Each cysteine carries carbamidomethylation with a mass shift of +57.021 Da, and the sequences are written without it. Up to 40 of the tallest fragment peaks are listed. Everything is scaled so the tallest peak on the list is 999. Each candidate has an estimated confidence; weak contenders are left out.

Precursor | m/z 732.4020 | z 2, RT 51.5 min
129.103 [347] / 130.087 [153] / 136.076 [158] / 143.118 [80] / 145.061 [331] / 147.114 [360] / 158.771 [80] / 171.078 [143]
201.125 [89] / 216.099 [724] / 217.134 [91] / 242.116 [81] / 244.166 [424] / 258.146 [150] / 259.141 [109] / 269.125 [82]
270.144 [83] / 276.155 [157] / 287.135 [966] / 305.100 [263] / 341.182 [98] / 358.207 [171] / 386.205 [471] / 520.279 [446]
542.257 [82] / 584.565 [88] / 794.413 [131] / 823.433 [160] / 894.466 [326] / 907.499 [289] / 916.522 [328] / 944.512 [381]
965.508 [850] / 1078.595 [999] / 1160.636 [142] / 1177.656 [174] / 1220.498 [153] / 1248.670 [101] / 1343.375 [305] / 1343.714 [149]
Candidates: unassigned

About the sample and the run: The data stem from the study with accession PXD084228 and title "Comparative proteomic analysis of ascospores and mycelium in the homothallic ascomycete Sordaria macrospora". Material from Sordaria macrospora was analysed. Recorded for this sample: genotype: wild type; medium: SWG medium. Digest: trypsin. Instrument used: Q Exactive HF. Fragmentation used: HCD.